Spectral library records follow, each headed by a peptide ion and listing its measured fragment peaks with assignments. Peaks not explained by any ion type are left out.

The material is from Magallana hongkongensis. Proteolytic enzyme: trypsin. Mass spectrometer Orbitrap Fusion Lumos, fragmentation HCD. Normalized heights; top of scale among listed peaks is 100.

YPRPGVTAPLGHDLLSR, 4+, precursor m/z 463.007
173.091 12 int. TA
175.119 20 y1+
183.149 35 int. PL-CO
195.087 9 int. GH
211.144 10 int. PL
245.127 6 y2-NH3+
254.147 7 int. PGV
254.161 13 int. PR
310.113 9 int. GHD
336.525 22 y9+++
366.176 6 int. HDL
370.705 46 y6++
375.234 27 y3+
399.216 40 y7++
408.236 7 int. PRPG
455.758 13 y8++
488.318 34 y4+
495.280 13 y9-H2O++
504.285 72 y9++
520.252 9 int. PLGHD
539.803 9 y10++
562.652 35 y16+++
562.986 46 y16+++ isotope
571.298 35 b5+
603.345 60 y5+
608.349 7 int. PRPGVT
642.371 24 a6+
670.366 30 b6+
740.402 18 y6+
753.403 20 b7-H2O+
771.410 17 b7+
797.424 100 y7+
910.509 41 y8+
1007.561 31 y9+
1078.589 9 y10+
Posterior probability: 0.99

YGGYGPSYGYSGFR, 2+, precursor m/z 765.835
136.075 44 immonium Y
155.081 5 int. GP
175.118 9 y1+
185.092 4 int. PS
193.097 15 a2+
221.092 22 b2+
224.102 5 int. GPS-H2O
242.113 5 int. GPS
250.118 5 a3+
278.113 44 b3+
335.134 12 int. GGYG
379.210 7 y3+
466.240 10 y4+
517.241 16 y9++
545.750 8 y10++
629.304 11 y5+
686.326 46 y6+
849.387 30 y7+
936.420 21 y8+
1033.473 72 y9+
1072.490 5 y10-H2O+
1073.476 5 y10-NH3+
1090.494 100 y10+
1253.553 9 y11+
1310.574 7 y12+
1367.602 7 y13+
1368.607 8 y13+ isotope
Posterior probability: 0.99

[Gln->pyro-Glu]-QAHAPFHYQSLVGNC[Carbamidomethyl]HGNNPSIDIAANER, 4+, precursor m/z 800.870
175.118 16 y1+
201.123 12 int. SL
292.140 15 a3+
304.161 15 y2+
320.135 89 b3+
363.177 23 a4+
386.679 33 b7++
391.172 62 b4+
413.203 12 int. PSID
468.210 13 b8++
489.241 29 y4+
532.241 27 b9++
560.278 80 y5+
566.751 32 b10-H2O++
575.756 34 b10++
607.295 10 a6+
623.293 23 b11-H2O++
632.297 15 b11++
635.293 17 b6+
673.362 60 y6+
705.978 17 b19+++
744.356 19 a7+
772.352 32 b7+
788.389 100 y7+
901.472 40 y8+
919.913 17 y17++
920.413 25 y17++ isotope
935.417 16 b8+
937.434 12 y25+++
969.444 21 y18++
988.504 26 y9+
1001.445 10 b18++
1001.944 15 b18++ isotope
1058.461 27 b19++
1060.992 10 y20-NH3++
1069.508 18 y20++
1085.557 87 y10+
1141.997 19 b21-NH3++
1199.598 19 y11+
1245.589 14 b11-H2O+
1264.562 14 b23++
1362.656 10 b12+
1370.662 26 y13+
1371.665 26 y13+ isotope
Posterior probability: 0.99

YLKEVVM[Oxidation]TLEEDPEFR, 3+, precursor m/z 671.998
175.119 10 y1+
187.143 8 int. TL-CO
197.128 4 int. TL-H2O
201.123 4 int. EV-CO
213.087 5 int. DP
215.138 9 int. TL
229.117 5 int. EV
243.133 5 int. LE
249.159 21 a2+
274.645 7 y4++
277.154 6 b2+
322.187 18 y2+
440.235 4 b7++
456.280 3 int. KEVV
481.754 10 b8-H2O++
490.759 4 b8++
531.255 4 y4-NH3+
534.291 5 b4+
548.282 100 y4+
633.360 10 b5+
663.308 15 y5+
732.428 18 b6+
774.337 3 y6-H2O+
792.351 32 y6+
815.464 4 b7-CH4SO+
860.411 3 y14-H2O++
869.417 6 y14++
879.464 6 b7+
903.382 13 y7-H2O+
916.512 4 b8-CH4SO+
921.393 76 y7+
962.499 11 b8-H2O+
980.509 16 b8+
1034.477 16 y8+
1135.523 14 y9+
Posterior probability: 0.99

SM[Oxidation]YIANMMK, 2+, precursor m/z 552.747
129.102 24 y1-H2O+
136.075 72 immonium Y
147.112 16 y1+
171.076 27 b2-CH4SO+
235.074 73 b2+
278.153 14 y2+
317.129 11 int. ANM
398.138 20 b3+
409.194 22 y3+
462.236 9 int. YIAN
520.749 18 prec-CH4SO++
523.235 11 y4+
594.274 50 y5+
707.360 35 y6+
870.423 100 y7+
Posterior probability: 0.85
Next best: SMYIANM[Oxidation]MK, probability 0.15